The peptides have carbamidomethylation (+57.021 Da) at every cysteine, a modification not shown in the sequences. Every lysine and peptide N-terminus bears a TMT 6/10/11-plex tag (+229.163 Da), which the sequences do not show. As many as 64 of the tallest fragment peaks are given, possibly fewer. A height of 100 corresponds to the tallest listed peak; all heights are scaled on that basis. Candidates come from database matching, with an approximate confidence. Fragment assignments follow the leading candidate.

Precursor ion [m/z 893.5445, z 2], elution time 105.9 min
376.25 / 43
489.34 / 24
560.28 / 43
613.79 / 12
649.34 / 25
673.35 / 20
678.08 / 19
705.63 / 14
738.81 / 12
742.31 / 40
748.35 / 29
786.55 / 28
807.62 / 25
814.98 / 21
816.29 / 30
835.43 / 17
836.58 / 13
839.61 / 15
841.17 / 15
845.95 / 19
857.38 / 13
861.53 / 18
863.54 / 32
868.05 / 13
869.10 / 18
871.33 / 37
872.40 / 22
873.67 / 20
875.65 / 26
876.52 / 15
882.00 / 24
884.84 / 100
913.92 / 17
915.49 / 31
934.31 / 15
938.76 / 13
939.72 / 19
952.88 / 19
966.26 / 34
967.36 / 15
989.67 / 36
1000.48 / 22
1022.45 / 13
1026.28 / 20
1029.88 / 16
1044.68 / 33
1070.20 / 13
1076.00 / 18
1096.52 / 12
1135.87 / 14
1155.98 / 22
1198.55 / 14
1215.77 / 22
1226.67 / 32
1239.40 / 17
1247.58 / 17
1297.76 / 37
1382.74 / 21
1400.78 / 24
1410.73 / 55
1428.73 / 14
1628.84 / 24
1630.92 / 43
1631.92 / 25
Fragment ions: y1 = 376.25 | y2 = 489.34 | y3 = 560.28 | y4 = 673.35 | b4 = 742.31 | y5 = 786.55 | b5 = 871.33 | b5 M+1 = 872.40 | precursor-H2O²⁺ = 884.84 | y6 = 915.49 | b6 = 1000.48 | y7 = 1044.68 | b7-NH3 = 1096.52 | b8 = 1226.67 | b9 = 1297.76 | y10-H2O or a10 = 1382.74 | y10 = 1400.78 | b10 = 1410.73
Candidate sequences:
- RQVEEEILALK (0.99)
Molecular formula: C74[13C]8H142N18[15N]2O23 | Precursor error: -1.2 ppm | Explained intensity: 41% | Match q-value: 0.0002 | Protein: Plectin (PLEC, Q15149) | Residues: 2058-2068 | Organism: Homo sapiens | Order not fixed by the main ion series: Q2-E4

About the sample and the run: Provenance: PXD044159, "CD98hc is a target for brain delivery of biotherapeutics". Sample source (organism): Homo sapiens. Proteins were cut into peptides with trypsin. These are CID spectra acquired on Orbitrap Fusion. Fragments were measured at unit resolution, so match them within 0.5 m/z.